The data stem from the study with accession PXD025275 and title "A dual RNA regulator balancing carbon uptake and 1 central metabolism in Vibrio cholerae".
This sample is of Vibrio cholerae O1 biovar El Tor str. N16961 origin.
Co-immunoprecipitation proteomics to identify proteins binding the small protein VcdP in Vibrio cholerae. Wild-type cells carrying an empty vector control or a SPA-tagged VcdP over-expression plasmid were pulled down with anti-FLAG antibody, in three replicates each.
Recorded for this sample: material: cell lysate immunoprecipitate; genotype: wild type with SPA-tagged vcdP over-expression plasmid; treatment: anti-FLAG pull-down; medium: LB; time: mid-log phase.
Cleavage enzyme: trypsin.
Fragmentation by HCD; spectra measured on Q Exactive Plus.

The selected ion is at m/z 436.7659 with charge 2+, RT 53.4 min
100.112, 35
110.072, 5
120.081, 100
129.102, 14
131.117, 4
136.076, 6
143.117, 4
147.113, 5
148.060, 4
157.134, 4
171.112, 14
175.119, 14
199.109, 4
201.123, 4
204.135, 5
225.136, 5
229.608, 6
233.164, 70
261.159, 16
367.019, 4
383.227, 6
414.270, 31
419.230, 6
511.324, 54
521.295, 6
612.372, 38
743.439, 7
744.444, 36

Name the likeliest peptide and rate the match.
FITPPLGK
P(correct): 99%
Close rivals: none close

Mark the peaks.
immonium F	120.081
a2+	233.164
y5+	511.324
y6+	612.372
y4+	414.270
b2+	261.159
y1-H2O+	129.102
int LG	171.112
y2+	204.135
y1+	147.113
int LG-CO	143.117
int TP	199.109